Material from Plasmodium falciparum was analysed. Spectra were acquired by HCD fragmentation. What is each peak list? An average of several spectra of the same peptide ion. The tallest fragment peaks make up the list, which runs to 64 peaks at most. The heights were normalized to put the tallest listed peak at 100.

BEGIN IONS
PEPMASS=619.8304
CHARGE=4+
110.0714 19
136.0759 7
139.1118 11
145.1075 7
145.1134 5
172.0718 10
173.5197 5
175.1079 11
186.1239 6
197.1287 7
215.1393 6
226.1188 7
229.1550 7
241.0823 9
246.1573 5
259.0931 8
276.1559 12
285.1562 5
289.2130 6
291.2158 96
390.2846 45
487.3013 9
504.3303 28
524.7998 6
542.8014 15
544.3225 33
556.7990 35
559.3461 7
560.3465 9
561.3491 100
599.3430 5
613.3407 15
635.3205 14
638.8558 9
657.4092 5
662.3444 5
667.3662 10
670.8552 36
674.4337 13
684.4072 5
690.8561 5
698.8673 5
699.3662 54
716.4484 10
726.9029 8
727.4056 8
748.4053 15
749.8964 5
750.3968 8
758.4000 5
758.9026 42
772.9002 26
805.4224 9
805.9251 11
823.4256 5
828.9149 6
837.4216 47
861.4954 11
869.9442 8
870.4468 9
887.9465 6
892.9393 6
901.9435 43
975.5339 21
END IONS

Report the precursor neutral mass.
That works out to 2475.292 Da: (m/z − 1.00728) × 4.

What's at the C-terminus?
K, that is, lysine.

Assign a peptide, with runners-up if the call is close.
(itraq4)-TLM(ox)ELLNHLDGFEELGNVK(itraq4) (99%)

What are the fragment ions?
291.2158 y1, 390.2846 y2, 504.3303 y3, 561.3491 y4, 674.4337 y5, 246.1573 b1, 635.3205 b4, 748.4053 b5, 861.4954 b6, 975.5339 b7, 556.7990 b8^2, 613.3407 b9^2, 670.8552 b10^2, 699.3662 b11^2, 772.9002 b12^2, 837.4216 b13^2, 901.9435 b14^2, 487.3013 y3-NH3, 544.3225 y4-NH3, 657.4092 y5-NH3, 684.4072 b5-CH4SO, 662.3444 b10-NH3^2, 690.8561 b11-NH3^2, 828.9149 b13-NH3^2, 892.9393 b14-H2O^2, 172.0718 internal GN, 241.0823 internal EE-H2O, 259.0931 internal EE, 285.1562 internal LGN, 110.0714 imm. H, 145.1075 intact tag

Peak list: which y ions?
y1, y2, y3, y4 and y5.

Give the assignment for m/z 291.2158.
The peak at m/z 291.2158 is assigned to y1, which represents the last residue (K), charge 1+.

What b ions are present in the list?
b1, b4, b5, b6, b7, b8, b9, b10, b11, b12, b13 and b14.